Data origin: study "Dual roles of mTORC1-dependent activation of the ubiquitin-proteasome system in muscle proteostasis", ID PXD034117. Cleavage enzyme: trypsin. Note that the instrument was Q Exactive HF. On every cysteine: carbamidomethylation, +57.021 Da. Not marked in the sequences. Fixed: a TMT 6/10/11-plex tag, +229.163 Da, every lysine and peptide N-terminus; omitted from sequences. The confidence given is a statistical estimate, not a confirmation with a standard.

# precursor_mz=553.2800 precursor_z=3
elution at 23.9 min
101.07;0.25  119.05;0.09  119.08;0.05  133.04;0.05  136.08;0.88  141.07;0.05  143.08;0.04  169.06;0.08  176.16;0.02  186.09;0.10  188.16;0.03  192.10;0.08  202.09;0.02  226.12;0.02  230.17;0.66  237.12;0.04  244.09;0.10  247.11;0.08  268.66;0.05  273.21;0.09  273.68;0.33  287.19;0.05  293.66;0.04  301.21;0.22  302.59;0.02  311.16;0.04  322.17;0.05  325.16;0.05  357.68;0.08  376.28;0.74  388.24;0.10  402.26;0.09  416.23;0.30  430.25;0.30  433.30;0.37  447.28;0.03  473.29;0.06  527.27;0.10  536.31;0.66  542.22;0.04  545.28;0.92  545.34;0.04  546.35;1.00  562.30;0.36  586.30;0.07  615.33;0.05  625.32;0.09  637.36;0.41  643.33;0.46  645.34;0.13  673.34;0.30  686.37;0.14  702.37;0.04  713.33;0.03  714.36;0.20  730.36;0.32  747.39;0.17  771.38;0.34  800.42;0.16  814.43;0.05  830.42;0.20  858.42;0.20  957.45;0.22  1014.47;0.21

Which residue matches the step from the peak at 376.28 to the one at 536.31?
The spacing of 160.03 matches cysteine (C) with carbamidomethylation, whose residue mass is 160.03.

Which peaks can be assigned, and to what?
376.28 [y1 +K], 536.31 [y2 +C], 268.66 [y2 2+], 637.36 [y3 +T], 800.42 [y4 +Y], 301.21 [b1 +A], 430.25 [b2 +E], 545.28 [b3 +D], 673.34 [b4 +Q], 730.36 [b5 +G], 858.42 [b6 +Q], 527.27 [b3-H2O], 713.33 [b5-NH3], 273.21 [a1], 402.26 [a2], 645.34 [a4], 702.37 [a5], 830.42 [a6], 186.09 [int QG], 244.09 [int DQ], 101.07 [immonium Q], 133.04 [immonium C(cam)], 136.08 [immonium Y], 230.17 [tag ion]

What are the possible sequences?
AEDQGQYTCK (near certain)

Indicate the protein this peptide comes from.
Titin (Ttn, A2ASS6), residues 9696 to 9705.

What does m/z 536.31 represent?
m/z 536.31 is assigned as y2, that is, the last 2 residues (CK), charge 1+.

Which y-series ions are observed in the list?
y1, y2, y3 and y4.

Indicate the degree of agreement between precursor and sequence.
The calculated m/z comes out at 553.2800, for an error of -0.1 ppm.